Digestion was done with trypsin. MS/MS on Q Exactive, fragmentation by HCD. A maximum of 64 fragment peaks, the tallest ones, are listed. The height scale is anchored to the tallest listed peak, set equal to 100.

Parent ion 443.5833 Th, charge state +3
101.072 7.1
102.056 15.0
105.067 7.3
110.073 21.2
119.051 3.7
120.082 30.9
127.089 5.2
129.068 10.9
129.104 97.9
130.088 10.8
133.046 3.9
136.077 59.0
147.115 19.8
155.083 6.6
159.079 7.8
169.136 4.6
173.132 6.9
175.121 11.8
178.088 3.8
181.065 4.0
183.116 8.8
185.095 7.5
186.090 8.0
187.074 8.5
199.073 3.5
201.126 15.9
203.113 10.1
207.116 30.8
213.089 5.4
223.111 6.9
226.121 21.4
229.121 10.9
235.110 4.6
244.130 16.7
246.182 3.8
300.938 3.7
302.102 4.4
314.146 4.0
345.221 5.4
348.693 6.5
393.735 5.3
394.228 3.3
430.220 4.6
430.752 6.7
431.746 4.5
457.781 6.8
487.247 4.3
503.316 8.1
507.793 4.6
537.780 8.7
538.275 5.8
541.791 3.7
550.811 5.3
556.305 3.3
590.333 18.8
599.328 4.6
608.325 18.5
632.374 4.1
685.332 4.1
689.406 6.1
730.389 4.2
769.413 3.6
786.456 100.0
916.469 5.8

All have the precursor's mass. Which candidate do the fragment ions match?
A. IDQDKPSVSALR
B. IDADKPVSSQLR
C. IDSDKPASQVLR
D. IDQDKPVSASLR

B
Matched ions (b and y): 5 for A, 9 for B, 4 for C and 5 for D.

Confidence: 0.99
Explained peaks:
| m/z | ion |
|---|---|
| 786.456 | y7 |
| 590.333 | y5 |
| 608.325 | y11++ |
| 201.126 | a2 |
| 175.121 | y1 |
| 229.121 | b2 |
| 101.072 | imm. Q |
| 457.781 | y8++ |
| 689.406 | y6 |
| 393.735 | y7++ |
| 550.811 | y10++ |
| 599.328 | y11-H2O++ |
| 302.102 | internal DAD |